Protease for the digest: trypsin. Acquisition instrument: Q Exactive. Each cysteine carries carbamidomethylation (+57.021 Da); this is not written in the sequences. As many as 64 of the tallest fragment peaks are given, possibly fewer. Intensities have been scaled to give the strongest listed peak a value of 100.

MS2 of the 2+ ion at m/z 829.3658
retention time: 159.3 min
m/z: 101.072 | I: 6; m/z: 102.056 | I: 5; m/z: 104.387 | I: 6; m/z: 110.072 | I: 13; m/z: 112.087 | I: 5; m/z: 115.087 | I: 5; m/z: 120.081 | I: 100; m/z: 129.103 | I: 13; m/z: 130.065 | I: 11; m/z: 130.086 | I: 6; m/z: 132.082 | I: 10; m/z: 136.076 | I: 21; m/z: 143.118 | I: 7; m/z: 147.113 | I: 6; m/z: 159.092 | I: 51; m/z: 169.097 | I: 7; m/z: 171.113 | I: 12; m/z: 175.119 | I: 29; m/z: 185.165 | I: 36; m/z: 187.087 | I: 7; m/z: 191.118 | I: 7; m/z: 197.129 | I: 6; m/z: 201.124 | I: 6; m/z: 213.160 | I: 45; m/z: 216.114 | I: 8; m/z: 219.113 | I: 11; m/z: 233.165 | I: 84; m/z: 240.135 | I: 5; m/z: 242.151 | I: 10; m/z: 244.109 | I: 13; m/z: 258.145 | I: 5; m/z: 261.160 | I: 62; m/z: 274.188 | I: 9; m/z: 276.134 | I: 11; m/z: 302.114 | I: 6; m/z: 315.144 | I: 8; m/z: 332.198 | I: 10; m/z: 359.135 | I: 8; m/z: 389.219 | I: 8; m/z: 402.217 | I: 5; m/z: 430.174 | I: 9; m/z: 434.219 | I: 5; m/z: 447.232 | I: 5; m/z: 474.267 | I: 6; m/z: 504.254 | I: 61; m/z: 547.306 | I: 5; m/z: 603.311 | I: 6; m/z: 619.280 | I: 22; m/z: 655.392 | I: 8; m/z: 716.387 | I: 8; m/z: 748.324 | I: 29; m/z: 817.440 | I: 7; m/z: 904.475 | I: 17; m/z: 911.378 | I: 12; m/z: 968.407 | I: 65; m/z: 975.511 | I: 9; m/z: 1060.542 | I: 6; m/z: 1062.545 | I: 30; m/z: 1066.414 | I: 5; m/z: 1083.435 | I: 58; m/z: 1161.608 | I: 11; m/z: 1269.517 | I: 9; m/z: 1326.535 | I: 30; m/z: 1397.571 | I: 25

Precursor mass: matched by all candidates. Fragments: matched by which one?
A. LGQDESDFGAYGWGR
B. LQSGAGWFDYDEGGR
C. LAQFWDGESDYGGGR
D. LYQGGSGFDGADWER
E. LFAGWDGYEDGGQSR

E.

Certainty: near certain, 99%
Fragment matches: 175.119 = y1 | 447.232 = y4 | 504.254 = y5 | 619.280 = y6 | 748.324 = y7 | 911.378 = y8 | 968.407 = y9 | 1083.435 = y10 | 1269.517 = y11 | 1326.535 = y12 | 1397.571 = y13 | 261.160 = b2 | 332.198 = b3 | 389.219 = b4 | 1066.414 = y10-NH3 | 233.165 = a2 | 191.118 = int. FA-CO | 216.114 = int. GW-CO | 219.113 = int. FA | 244.109 = int. GW | 276.134 = int. FAG | 302.114 = int. WD | 315.144 = int. AGW | 359.135 = int. GWD | 430.174 = int. AGWD | 101.072 = imm(Q) | 102.056 = imm(E) | 112.087 = imm(R-NH3) | 120.081 = imm(F) | 136.076 = imm(Y) | 159.092 = imm(W)